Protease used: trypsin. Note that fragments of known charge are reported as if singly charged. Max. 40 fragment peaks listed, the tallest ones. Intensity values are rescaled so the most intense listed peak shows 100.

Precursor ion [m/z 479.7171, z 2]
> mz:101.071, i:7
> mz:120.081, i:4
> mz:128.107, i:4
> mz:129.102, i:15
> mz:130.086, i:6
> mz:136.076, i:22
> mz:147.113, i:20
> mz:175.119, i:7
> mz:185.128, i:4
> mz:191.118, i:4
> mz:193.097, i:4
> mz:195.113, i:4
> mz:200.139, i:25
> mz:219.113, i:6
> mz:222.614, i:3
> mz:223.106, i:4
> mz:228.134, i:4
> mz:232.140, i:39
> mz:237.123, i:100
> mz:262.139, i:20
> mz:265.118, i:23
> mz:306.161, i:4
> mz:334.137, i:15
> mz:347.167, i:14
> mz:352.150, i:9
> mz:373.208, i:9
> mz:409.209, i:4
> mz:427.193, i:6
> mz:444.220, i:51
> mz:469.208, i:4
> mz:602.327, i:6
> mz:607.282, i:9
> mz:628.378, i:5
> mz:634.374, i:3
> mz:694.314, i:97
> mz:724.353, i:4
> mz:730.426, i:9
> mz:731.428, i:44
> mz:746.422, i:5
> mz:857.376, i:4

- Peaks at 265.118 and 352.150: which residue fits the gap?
  The step is 87.032; serine (S) has residue mass 87.032 and matches it.

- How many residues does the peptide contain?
  8 amino acid residues.

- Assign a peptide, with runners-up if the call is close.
  1. TYSYPN[+0.9840]GR: 99%

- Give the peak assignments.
  136.08 [imm(Y)], 175.12 [y1], 222.61 [y4²⁺], 232.14 [y2], 237.12 [a2], 265.12 [b2], 334.14 [b3-H2O], 347.17 [y3], 352.15 [b3], 427.19 [y4-NH3], 444.22 [y4], 607.28 [y5], 694.31 [y6], 857.38 [y7]

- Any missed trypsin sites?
  No, none.